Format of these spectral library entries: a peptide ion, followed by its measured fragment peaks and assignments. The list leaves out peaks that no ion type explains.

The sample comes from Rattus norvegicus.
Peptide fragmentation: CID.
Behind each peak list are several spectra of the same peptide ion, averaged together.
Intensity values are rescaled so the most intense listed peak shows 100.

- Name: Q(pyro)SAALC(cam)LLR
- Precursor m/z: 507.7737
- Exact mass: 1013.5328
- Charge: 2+
288.200: 20.21 (y2)
341.133: 43.80 (b4)
401.300: 33.47 (y3)
426.233: 20.30 (a5)
454.233: 47.56 (b5)
561.300: 100.00 (y4)
674.400: 89.75 (y5)
745.433: 39.92 (y6)
$$$$
Probability correct: 0.99

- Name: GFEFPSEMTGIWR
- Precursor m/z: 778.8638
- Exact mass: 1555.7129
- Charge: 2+
177.100: 22.31 (a2)
205.100: 39.45 (b2)
334.133: 48.83 (b3)
361.200: 10.55 (y2)
481.200: 13.51 (b4)
531.300: 8.00 (y4)
578.267: 4.94 (b5)
612.300: 19.80 (y10^2+)
632.333: 8.45 (y5)
763.367: 14.90 (y6)
892.433: 7.90 (y7)
979.467: 32.21 (y8)
1076.500: 100.00 (y9)
1196.533: 7.71 (b11)
1223.567: 19.81 (y10)
1352.600: 5.67 (y11)
$$$$
Probability correct: 0.99

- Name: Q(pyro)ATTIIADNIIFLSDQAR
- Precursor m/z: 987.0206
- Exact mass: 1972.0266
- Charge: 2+
367.167: 60.09 (b4-18)
385.167: 18.66 (b4)
489.233: 35.58 (y4)
498.267: 60.52 (b5)
576.267: 61.39 (y5)
611.333: 66.82 (b6)
682.367: 32.25 (b7)
689.367: 47.83 (y6)
836.433: 100.00 (y7)
949.500: 67.38 (y8)
1024.533: 71.39 (b10)
1137.600: 42.00 (b11)
1284.667: 20.10 (b12)
1291.700: 64.78 (y11)
1362.667: 96.22 (y12)
1397.767: 31.52 (b13)
1475.800: 49.29 (y13)
$$$$
Probability correct: 0.99

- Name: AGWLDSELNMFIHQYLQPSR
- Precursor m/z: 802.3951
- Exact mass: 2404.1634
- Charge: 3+
315.133: 100.00 (b3)
359.200: 52.02 (y3)
428.233: 42.76 (b4)
487.267: 29.68 (y4)
600.333: 27.06 (y5)
763.400: 62.38 (y6)
891.467: 76.53 (y7)
931.967: 65.70 (y15^2+)
989.467: 92.86 (y16^2+)
1028.533: 96.98 (y8)
1288.700: 32.87 (y10)
1419.667: 31.13 (y11)
$$$$
Probability correct: 0.99